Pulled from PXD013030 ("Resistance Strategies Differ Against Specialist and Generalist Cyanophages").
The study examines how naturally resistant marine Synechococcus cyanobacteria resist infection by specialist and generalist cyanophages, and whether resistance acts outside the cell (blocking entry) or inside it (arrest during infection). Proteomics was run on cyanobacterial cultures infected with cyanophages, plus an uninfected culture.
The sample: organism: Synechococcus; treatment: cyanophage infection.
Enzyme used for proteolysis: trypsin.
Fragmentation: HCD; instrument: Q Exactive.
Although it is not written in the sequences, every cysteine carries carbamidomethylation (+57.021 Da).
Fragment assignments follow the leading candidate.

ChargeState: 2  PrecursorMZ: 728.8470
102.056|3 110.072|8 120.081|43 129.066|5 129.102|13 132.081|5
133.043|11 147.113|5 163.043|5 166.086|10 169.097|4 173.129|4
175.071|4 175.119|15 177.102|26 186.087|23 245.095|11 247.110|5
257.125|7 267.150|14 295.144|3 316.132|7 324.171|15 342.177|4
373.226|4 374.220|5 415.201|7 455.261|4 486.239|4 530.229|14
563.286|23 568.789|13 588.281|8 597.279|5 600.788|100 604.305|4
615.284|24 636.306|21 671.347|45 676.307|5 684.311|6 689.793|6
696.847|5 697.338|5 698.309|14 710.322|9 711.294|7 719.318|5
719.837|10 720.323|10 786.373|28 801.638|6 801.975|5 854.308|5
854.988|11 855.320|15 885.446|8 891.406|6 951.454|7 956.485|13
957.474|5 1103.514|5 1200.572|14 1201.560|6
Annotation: 175.119 = y1, 671.347 = y6, 786.373 = y7, 885.446 = y8, 956.485 = y9, 1103.514 = y10, 1200.572 = y11, 600.788 = y11++, 636.306 = y12++, 186.087 = b2, 257.125 = b3, 568.789 = y11-CH4SO++, 604.305 = y12-CH4SO++, 696.847 = prec-CH4SO++, 719.837 = prec-H2O++, 169.097 = internal AP, 245.095 = internal PM[+15.9949], 316.132 = internal APM[+15.9949], 415.201 = internal PM[+15.9949]AV, 530.229 = internal PM[+15.9949]AVD, 102.056 = imm. E
Interpretation: GQAPM[+15.9949]AVDPAEAQR
Est. probability: 99%
Competing matches: none found
Modified residues: oxidation on M5 | Calculated mass: 1455.6776 Da | Precursor mass error: +1.2 ppm | Intensity explained: 48% | Measured neutral mass: 1455.679 Da | Stretches of unproven order: G1-Q2, P9-Q13